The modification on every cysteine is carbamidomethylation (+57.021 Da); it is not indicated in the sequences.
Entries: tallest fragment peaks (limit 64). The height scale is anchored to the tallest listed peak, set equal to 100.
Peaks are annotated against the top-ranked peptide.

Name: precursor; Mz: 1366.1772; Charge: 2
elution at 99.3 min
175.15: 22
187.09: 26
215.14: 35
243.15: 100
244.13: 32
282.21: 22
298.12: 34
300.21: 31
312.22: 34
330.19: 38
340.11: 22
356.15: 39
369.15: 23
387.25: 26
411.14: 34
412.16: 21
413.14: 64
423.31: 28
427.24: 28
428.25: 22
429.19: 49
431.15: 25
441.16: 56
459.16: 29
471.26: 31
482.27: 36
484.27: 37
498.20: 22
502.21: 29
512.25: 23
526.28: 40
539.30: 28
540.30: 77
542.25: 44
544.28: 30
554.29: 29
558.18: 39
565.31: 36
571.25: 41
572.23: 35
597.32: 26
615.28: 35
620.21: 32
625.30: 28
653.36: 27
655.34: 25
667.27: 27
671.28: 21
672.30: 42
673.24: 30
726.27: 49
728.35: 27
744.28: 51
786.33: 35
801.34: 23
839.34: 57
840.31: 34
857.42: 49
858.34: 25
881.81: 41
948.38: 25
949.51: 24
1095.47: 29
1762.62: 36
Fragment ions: 215.14: a2; 243.15: b2; 356.15: b3; 413.14: y3; 471.26: b4; 484.27: y4; 544.28: a5; 554.29: b5-H2O; 571.25: y5; 653.36: b6-H2O; 655.34: y6-NH3; 671.28: b6; 672.30: y6; 786.33: b7; 801.34: y7; 839.34: b8-H2O; 840.31: b8-H2O isotope; 857.42: b8; 858.34: b8 isotope; 948.38: y8; 1095.47: y9
Peptide matches:
* IEIDTVDALPAIEQQFFETSAHEK (very high, 99%)
Precursor error: +0.4 ppm; Intensity explained: 36%; Bond coverage: 13 of 23; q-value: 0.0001; Residues the ladder does not order: I1-E2, T5-V6, L9-Q15, H22-K24

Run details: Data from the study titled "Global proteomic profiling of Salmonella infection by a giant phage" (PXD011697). The sample was taken from Salmonella phage SPN3US. Experimental condition: material: cells; medium: M9CA medium with glucose. The proteins were cleaved with trypsin. MS/MS acquired on Orbitrap Fusion Lumos. MS2 resolution: low (0.5 m/z tolerance).